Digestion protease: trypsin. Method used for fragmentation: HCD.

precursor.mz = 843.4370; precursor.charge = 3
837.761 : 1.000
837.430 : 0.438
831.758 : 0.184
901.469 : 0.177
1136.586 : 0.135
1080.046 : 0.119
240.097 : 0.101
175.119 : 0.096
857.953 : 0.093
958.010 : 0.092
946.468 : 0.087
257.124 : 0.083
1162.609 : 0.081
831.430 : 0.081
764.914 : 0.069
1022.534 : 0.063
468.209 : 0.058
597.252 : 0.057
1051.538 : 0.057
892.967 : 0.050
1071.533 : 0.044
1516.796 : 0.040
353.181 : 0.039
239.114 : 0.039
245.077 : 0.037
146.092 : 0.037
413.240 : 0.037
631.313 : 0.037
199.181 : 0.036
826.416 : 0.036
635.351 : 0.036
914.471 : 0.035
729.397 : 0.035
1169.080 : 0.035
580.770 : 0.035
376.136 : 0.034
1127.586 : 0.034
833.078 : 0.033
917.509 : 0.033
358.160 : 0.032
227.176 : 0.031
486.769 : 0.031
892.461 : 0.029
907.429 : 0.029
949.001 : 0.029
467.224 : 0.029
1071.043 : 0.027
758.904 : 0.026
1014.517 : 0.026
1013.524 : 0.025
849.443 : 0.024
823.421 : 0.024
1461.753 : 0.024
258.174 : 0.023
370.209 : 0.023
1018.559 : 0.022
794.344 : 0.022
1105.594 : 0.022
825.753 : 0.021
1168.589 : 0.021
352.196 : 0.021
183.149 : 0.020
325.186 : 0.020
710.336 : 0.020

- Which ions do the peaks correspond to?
  175.119 = y_1, 258.174 = y_4++, 486.769 = y_8++, 729.397 = y_13++, 764.914 = y_14++, 857.953 = y_15++, 901.469 = y_16++, 958.010 = y_17++, 1022.534 = y_18++, 1080.046 = y_19++, 1136.586 = y_20++, 257.124 = b_2, 370.209 = b_3, 849.443 = y_15-NH3++, 892.461 = y_16-H2O++, 949.001 = y_17-H2O++, 1013.524 = y_18-H2O++, 1071.043 = y_19-H2O++, 1071.533 = y_19-NH3++, 1127.586 = y_20-H2O++, 239.114 = b_2-H2O, 240.097 = b_2-NH3, 352.196 = b_3-H2O, 353.181 = b_3-NH3, 467.224 = b_4-H2O, 468.209 = b_4-NH3, 597.252 = b_5-NH3, 710.336 = b_6-NH3, 1168.589 = b_21-H2O++, 1169.080 = b_21-NH3++, 837.430 = parent-H2O+++, 837.761 = parent-NH3+++, 245.077 = internal-DE, 358.160 = internal-LDE, 892.967 = y_16-H2O++ iso1

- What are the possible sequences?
  QQLDELSWATALAEGERDALRR (high)